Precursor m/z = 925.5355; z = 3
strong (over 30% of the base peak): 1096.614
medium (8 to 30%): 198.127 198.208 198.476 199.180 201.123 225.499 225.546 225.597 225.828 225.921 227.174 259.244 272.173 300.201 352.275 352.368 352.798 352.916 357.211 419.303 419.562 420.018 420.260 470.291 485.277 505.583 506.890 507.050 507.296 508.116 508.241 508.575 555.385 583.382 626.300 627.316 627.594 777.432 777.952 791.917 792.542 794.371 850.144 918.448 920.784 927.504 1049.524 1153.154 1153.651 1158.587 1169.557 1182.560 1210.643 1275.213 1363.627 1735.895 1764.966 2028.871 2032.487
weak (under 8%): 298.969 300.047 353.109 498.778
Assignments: 1096.614: y20²⁺; 1153.154: y21²⁺; 850.144: y23³⁺; 227.174: b2; 470.291: b4; 583.382: b5; 1764.966: y16-NH3; 199.180: a2; 555.385: a5; 357.211: LKD internal; 1153.651: y21²⁺ isotope
Interpretation: LLKDLPELALDTPRAPQLVGQFIAR (prob. 0.60)

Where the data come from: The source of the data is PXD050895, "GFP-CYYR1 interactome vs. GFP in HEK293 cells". The material is from Homo sapiens. Sample conditions: strain: HEK293; material: cell lysate; extract: GFP-Trap affinity pull-down. Proteolysis was carried out with trypsin. The instrument was Q Exactive HF-X, and the fragmentation method was HCD.